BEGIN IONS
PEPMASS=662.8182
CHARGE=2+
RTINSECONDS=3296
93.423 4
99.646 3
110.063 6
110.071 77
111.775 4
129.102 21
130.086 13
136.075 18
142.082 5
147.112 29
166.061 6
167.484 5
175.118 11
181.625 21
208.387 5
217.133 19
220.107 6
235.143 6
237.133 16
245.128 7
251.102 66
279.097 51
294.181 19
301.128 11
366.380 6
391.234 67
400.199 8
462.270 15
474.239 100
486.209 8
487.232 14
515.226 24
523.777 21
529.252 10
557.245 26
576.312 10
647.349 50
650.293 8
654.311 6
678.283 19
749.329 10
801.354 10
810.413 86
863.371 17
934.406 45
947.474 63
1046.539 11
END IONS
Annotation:
147.11	y1 +K
294.18	y2 +F
391.23	y3 +P
462.27	y4 +A
576.31	y5 +N
647.35	y6 +A
810.41	y7 +Y
947.47	y8 +H
474.24	y8^2+
1046.54	y9 +V
523.78	y9^2+
279.10	b2 +DY
515.23	b4 +VH
678.28	b5 +Y
749.33	b6 +A
863.37	b7 +N
934.41	b8 +A
129.10	y1-18
130.09	y1-17
251.10	a2
487.23	a4
650.29	a5
654.31	parent-17^2+
217.13	int(PF-28)
237.13	int(VH)
245.13	int(PF)
301.13	int(HY)
400.20	int(YVH)
486.21	int(HYAN)
110.07	immonium H
136.08	immonium Y
Peptide: DYVHYANAPFK
Posterior probability: 99%
Chemical formula: C63H85N15O17 | Precursor mass error: -2.2 ppm | Matched intensity: 87% | Protein match: Probable methyltransferase PMT14 (At4g18030, Q94EJ6) | Protein positions: 147-157 | Neutral mass: 1323.622 Da | Order taken from the database: D1-Y2

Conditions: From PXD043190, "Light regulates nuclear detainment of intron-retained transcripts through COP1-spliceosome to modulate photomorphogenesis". Sample: Arabidopsis thaliana. The sample: genotype: DCS3 overexpression (HA tag); treatment: immunoprecipitation bait DCS3 (HA tag). Proteolysis was carried out with trypsin. The peptide ions were fragmented by HCD; the mass spectrometer was Orbitrap Fusion.